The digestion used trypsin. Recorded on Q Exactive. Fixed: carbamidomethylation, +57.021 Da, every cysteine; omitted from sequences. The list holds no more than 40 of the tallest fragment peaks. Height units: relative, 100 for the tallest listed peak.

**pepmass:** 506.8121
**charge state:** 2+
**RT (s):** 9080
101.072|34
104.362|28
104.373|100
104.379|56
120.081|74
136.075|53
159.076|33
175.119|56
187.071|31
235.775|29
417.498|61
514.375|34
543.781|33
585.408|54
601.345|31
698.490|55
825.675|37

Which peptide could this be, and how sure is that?
GEQIALLIR
Probability: 99%
Next best: none in contention

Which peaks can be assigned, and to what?
175.119 (y1), 698.490 (y6), 585.408 (y5), 101.072 (imm Q), 514.375 (y4), 159.076 (a2), 187.071 (b2)